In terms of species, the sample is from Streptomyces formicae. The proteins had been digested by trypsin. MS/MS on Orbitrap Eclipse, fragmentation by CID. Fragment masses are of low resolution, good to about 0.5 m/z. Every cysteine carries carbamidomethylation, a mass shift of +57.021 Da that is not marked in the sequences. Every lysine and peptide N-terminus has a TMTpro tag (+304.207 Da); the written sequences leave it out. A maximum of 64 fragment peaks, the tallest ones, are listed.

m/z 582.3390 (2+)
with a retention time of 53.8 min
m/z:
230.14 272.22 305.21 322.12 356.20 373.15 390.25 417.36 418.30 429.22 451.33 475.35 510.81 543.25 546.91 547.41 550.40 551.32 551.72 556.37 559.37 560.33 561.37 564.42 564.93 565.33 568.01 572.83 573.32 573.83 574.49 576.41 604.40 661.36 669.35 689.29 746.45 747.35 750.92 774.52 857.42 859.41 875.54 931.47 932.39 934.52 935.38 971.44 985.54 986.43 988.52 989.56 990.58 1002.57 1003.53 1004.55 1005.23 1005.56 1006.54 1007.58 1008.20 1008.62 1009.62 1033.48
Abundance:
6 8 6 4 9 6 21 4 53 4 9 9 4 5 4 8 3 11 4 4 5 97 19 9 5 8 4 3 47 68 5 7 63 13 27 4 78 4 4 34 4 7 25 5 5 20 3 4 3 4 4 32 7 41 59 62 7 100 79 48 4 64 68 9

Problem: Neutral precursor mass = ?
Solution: From (m/z − 1.00728) × 2 we get 1162.663 Da.

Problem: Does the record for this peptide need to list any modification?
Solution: No modification to report.

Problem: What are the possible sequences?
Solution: IGEGLTNR - 99%

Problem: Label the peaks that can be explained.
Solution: 373.15 is y3-NH3 | 390.25 is y3 | 418.30 is b1 | 475.35 is b2 | 543.25 is y5-NH3 | 560.33 is y5 | 561.37 is y5 iso1 | 573.83 is p-H2O 2+ | 576.41 is a3 | 604.40 is b3 | 661.36 is b4 | 689.29 is y6 | 746.45 is y7 | 747.35 is y7 iso1 | 774.52 is b5 | 875.54 is b6 | 989.56 is b7 | 990.58 is b7 iso1

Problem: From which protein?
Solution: Two-component system response regulator (KY5_7549, A0A291QM11), residues 176 to 183; the same sequence is also encoded elsewhere (other genes: 3).

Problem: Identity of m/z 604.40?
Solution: The signal at m/z 604.40 corresponds to b3, namely the first 3 residues (IGE), charge 1+.

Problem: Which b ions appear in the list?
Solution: b1, b2, b3, b4, b5, b6 and b7.